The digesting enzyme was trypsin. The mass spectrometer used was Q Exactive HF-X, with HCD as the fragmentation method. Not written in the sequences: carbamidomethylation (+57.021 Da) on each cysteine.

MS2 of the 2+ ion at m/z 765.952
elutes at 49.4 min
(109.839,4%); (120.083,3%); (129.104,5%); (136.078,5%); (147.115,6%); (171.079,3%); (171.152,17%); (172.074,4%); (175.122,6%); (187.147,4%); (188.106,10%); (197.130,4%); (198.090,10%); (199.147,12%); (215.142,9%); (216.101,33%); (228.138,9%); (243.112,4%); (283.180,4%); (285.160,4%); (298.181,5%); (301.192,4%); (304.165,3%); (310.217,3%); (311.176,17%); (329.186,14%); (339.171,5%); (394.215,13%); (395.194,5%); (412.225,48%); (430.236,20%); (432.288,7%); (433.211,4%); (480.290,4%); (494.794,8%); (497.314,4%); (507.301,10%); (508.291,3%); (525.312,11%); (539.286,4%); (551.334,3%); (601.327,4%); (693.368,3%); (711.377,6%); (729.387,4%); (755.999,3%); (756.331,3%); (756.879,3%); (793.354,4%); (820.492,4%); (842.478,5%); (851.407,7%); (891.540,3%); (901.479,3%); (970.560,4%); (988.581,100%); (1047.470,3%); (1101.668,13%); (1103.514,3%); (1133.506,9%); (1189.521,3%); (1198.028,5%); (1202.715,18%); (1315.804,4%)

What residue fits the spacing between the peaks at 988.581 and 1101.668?
The gap is 113.087, which matches leucine or isoleucine (L/I), residue mass 113.084.

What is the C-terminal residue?
That is lysine (K).

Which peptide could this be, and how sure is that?
NTLTLPASTTVTAIK [high]

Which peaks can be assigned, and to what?
y10 988.581
b4-H2O 412.225
b2 216.101
b4 430.236
y12 1202.715
b3-H2O 311.176
b3 329.186
y11 1101.668
b5-H2O 525.312
a2 188.106
b2-H2O 198.090
internal TL 215.142
y10²⁺ 494.794
y4 432.288
y1 147.115
y1-H2O 129.104
y8 820.492
y13 1315.804
a3 301.192
internal TL-H2O 197.130
internal TL-CO 187.147
y11²⁺ 551.334

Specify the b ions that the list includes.
b2, b3 and b4.

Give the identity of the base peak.
You are looking at y10 at m/z 988.581, which corresponds to the last 10 residues (PASTTVTAIK), charge 1+.

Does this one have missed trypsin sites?
No.